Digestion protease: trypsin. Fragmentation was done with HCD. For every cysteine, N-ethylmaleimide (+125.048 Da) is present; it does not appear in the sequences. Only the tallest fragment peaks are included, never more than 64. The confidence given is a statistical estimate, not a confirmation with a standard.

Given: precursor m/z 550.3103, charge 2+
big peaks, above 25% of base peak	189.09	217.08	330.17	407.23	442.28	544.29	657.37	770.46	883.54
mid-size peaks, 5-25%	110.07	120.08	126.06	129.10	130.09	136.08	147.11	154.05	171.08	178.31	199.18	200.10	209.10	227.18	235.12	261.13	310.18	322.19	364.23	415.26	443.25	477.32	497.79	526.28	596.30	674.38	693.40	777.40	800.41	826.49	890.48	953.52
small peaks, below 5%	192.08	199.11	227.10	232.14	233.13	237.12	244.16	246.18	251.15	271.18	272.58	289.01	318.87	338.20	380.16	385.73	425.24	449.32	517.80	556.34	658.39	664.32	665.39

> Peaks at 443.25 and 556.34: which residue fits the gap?
That is a gap of 113.09, so it matches leucine or isoleucine (L/I) (residue mass 113.08).

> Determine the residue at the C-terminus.
The residue is lysine (K).

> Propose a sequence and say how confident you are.
SELLIHPYK
ID confidence: 0.99
Alternatives: none close

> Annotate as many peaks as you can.
217.08  b(2)
883.54  y(7)
770.46  y(6)
407.23  y(3)
189.09  a(2)
330.17  b(3)
657.37  y(5)
442.28  y(7)^2+
544.29  y(4)
443.25  b(4)
526.28  y(4)-H2O
199.18  int LL-CO
693.40  b(6)
147.11  y(1)
136.08  Imm-Y
364.23  int LIH
235.12  int HP
110.07  Imm-H
310.18  y(2)
130.09  y(1)-NH3
477.32  int LLIH
497.79  y(8)-H2O^2+
261.13  int PY
129.10  y(1)-H2O
227.18  int LL
953.52  b(8)
415.26  a(4)
425.24  b(4)-H2O
233.13  int PY-CO
556.34  b(5)
251.15  int IH
385.73  y(6)^2+

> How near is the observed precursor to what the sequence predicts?
The deviation from the calculated m/z of 550.3109 is -1.2 ppm.

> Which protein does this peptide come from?
RHTO0S10e06898g1_1 (RHTO0S_10e06898g, A0A061B760, Rhodotorula toruloides), residues 321 to 329; the same sequence is also encoded elsewhere (other genes: 2).